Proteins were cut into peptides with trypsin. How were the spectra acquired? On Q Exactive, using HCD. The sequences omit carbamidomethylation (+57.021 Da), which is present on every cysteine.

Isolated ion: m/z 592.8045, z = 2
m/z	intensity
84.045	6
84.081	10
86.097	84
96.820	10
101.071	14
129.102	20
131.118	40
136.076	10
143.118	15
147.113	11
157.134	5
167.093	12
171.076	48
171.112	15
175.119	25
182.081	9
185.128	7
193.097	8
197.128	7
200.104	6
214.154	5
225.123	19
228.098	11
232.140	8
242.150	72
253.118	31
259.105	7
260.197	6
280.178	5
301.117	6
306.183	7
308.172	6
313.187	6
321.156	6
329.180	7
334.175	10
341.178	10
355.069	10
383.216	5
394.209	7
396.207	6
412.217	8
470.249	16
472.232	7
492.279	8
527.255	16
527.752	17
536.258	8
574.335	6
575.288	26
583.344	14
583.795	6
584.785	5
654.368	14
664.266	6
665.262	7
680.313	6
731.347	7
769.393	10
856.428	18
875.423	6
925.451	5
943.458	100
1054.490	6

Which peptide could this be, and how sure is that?
LQSSDALSHAR
Certainty: very high, 99%
Alternative assignments: -

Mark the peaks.
y1 175.119, y3 383.216, y4 470.249, y6 654.368, y7 769.393, y8 856.428, y9 943.458, y9^2 472.232, y10^2 536.258, b2 242.150, b3 329.180, y9-18 925.451, y10-17 1054.490, y10-18^2 527.255, y10-17^2 527.752, b2-17 225.123, a2 214.154, prec-18^2 583.795, int AL-28 157.134, int AL 185.128, imm. Q-17 84.045, imm. L/I 86.097, imm. Q 101.071